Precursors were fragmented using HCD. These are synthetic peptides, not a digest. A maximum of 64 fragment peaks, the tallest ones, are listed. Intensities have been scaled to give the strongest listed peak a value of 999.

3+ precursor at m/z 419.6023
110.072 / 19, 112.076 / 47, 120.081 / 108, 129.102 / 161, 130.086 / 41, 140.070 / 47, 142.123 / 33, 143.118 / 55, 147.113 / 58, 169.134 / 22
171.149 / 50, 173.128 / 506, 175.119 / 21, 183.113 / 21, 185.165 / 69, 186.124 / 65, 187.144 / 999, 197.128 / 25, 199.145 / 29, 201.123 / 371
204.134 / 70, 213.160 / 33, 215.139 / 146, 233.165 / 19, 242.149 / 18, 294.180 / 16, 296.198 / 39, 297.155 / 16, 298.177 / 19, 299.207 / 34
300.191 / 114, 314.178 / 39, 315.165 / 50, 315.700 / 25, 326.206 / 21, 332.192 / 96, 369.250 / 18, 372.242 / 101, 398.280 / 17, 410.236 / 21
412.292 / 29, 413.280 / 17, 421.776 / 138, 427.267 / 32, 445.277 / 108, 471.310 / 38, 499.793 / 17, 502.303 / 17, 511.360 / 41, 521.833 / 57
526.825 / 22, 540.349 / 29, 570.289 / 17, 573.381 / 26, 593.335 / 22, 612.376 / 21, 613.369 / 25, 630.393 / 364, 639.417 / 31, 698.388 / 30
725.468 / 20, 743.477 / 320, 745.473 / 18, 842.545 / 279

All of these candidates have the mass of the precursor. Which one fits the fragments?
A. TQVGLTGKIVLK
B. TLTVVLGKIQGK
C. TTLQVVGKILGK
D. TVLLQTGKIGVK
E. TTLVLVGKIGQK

Chosen: B (TLTVVLGKIQGK). Count of matched b and y ions: 1 for A, 13 for B, 3 for C, 2 for D and 9 for E.

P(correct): 99%
What each peak is: 129.10 is y1-H2O, 130.09 is y1-NH3, 147.11 is y1, 171.15 is int VV-CO, 173.13 is int TV-CO, 183.11 is int TV-H2O, 185.17 is int VL-CO, 186.12 is y2-H2O, 187.14 is a2, 197.13 is b2-H2O, 199.15 is int VV, 201.12 is int TV, 204.13 is y2, 213.16 is int VL, 215.14 is b2, 242.15 is int IQ, 298.18 is b3-H2O, 299.21 is int LGK, 300.19 is int TVV, 315.17 is y3-NH3, 315.70 is y6^2, 332.19 is y3, 369.25 is int VVLG, 372.24 is y7^2, 412.29 is int LGKI, 421.78 is y8^2, 427.27 is y4-H2O, 445.28 is y4, 471.31 is y9^2, 521.83 is y10^2, 613.37 is y6-NH3, 630.39 is y6, 743.48 is y7, 842.55 is y8